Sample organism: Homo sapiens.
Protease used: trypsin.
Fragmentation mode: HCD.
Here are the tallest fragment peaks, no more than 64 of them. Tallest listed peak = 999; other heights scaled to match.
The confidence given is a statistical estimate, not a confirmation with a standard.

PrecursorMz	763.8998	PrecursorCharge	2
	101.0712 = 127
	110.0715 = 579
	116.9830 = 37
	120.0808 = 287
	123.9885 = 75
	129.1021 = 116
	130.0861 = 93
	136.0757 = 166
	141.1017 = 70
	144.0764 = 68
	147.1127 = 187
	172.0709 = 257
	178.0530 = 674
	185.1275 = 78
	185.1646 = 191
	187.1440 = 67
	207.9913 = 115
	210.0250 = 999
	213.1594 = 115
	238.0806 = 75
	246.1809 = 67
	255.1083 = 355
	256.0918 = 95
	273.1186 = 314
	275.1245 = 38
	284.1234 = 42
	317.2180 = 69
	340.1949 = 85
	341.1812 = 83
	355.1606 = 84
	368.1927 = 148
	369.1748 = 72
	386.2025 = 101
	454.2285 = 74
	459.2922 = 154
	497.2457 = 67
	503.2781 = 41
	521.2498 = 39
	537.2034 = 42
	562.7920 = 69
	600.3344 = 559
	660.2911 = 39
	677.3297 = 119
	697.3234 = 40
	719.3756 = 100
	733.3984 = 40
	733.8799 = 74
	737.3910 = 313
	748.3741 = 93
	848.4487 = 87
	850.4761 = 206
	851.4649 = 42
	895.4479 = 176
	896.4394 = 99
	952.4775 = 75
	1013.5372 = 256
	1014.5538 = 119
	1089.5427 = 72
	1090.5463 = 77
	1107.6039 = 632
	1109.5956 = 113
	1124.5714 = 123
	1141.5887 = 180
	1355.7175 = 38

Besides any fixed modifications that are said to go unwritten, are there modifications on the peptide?
Yes, this peptide carries carbamylation on the N-terminus.

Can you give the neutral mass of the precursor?
Subtract 1.00728 from the m/z and multiply the result by 2: 1525.785 Da.

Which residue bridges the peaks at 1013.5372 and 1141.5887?
The observed gap, 128.0515, agrees with the residue mass of glutamine (Q), 128.0586.

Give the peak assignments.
{"147.11": "y(1)", "246.18": "y(2)", "317.22": "y(3)", "503.28": "y(5)", "600.33": "y(6)", "737.39": "y(7)", "850.48": "y(8)", "1013.54": "y(9)", "1141.59": "y(10)", "1355.72": "y(12)", "172.07": "b(1)", "273.12": "b(2)", "386.20": "b(3)", "677.33": "b(5)", "129.10": "y(1)-H2O", "130.09": "y(1)-NH3", "719.38": "y(7)-H2O", "1124.57": "y(10)-NH3", "562.79": "y(10)-NH3^2", "255.11": "b(2)-H2O", "256.09": "b(2)-NH3", "368.19": "b(3)-H2O", "369.17": "b(3)-NH3", "660.29": "b(5)-NH3", "144.08": "a(1)", "284.12": "int. PAD", "355.16": "int. PADA", "454.23": "int. PADAV", "101.07": "immonium Q", "110.07": "immonium H", "136.08": "immonium Y"}

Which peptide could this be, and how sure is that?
{"(+43.01)-QTIQYIHPADAVK": "99%"}

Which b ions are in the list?
b1, b2, b3 and b5.